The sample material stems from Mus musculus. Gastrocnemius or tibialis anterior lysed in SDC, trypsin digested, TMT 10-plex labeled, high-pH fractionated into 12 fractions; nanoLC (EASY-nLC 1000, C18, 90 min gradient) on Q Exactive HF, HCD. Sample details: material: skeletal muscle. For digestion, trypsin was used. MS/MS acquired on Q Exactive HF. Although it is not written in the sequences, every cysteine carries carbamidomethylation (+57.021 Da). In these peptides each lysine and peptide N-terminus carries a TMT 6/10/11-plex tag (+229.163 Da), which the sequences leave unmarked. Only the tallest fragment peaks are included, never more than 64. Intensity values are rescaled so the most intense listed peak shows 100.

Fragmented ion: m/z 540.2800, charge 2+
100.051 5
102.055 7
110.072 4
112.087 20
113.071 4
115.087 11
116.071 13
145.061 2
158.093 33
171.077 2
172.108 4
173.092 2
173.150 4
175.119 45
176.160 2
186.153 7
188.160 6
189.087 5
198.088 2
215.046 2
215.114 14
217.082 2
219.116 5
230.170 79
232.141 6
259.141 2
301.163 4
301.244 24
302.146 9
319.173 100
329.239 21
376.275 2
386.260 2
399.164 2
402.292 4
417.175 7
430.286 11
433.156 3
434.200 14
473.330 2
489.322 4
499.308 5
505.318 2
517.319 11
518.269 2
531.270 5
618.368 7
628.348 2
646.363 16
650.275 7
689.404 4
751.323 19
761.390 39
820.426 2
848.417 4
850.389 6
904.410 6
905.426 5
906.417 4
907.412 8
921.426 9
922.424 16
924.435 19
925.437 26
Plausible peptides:
1. VTSEDSGR: 0.99
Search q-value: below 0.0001
Observed mass: 1078.545 Da
Order not fixed by the main ion series: none
Annotation: y3+ = 319.173; whole tag = 230.170; y1+ = 175.119; b5+ = 761.390; y1-NH3+ = 158.093; a1+ = 301.244; b1+ = 329.239; immonium R-NH3 = 112.087; y7+ = 751.323; b4+ = 646.363; y4+ = 434.200; y2-NH3+ = 215.114; b2+ = 430.286; b3+ = 517.319; y3-NH3+ = 302.146; a4+ = 618.368; y4-NH3+ = 417.175; y6+ = 650.275; immonium E = 102.055; y2+ = 232.141; b3-H2O+ = 499.308; internal TS = 189.087; prec-H2O++ = 531.270; y3-H2O+ = 301.163; a3+ = 489.322; a2+ = 402.292; b6+ = 848.417; internal TSED = 433.156; internal SG = 145.061; a6+ = 820.426; internal TS-H2O = 171.077; internal SE = 217.082; b4-H2O+ = 628.348